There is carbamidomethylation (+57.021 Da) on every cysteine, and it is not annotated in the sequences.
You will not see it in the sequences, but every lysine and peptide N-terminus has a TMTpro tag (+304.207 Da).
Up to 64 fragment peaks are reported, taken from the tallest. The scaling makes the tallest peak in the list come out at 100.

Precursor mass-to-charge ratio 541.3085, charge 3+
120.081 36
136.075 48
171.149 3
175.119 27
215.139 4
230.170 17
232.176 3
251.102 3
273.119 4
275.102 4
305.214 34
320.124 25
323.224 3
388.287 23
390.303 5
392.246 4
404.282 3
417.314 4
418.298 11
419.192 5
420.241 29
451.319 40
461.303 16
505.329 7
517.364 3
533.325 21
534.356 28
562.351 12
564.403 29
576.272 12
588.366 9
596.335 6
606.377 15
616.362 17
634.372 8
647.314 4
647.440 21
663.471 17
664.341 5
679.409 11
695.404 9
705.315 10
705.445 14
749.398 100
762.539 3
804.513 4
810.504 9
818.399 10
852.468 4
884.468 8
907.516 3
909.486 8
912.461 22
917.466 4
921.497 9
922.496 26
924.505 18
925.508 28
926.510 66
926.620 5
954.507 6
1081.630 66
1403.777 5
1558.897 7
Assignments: y1 175.12; whole tag 305.21; b1 392.25; b2 505.33; y5 576.27; b3-H2O 588.37; b3 606.38; y6 705.32; b4 705.45; b5 804.51; y7 818.40; y8 917.47
Putative IDs: {"SITVVLEGENTR": 0.90}
Modified residues: only the fixed ones | Theoretical neutral mass: 1620.9007 Da | Explained intensity: 15% | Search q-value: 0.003 | Protein's organism: Mus musculus

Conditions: The sample originates from Mus musculus. Sample details: material: chondrocytes; extract: total protein (unenriched); fraction: 02. Enzymatic digestion was performed using trypsin. The spectra were recorded on Orbitrap Fusion Lumos.